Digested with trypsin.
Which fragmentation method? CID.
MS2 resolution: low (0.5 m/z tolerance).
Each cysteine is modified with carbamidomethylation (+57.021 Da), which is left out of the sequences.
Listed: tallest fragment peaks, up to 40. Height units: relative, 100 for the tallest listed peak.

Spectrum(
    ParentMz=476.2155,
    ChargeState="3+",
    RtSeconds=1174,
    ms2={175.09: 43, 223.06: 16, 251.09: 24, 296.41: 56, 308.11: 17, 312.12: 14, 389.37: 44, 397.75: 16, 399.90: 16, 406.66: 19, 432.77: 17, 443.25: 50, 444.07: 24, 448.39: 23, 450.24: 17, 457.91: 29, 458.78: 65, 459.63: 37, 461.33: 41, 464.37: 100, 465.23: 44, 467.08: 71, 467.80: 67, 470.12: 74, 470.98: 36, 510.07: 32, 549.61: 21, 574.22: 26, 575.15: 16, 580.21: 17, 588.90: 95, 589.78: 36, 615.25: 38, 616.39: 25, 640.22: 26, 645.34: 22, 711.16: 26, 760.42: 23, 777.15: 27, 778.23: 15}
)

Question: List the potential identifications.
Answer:
* HIGGCDATTAMHR (99%)

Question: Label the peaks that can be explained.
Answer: 175.09 = y1, 312.12 = y2, 443.25 = y3, 615.25 = y5, 588.90 = y11++, 645.34 = y12++, 251.09 = b2, 308.11 = b3, 640.22 = b6, 711.16 = b7, 406.66 = b8++, 397.75 = b8-H2O++, 448.39 = b9-H2O++, 223.06 = a2, 470.12 = precursor-H2O+++

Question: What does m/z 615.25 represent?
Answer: The peak at m/z 615.25 is y5: the last 5 residues (TAMHR), charge 1+.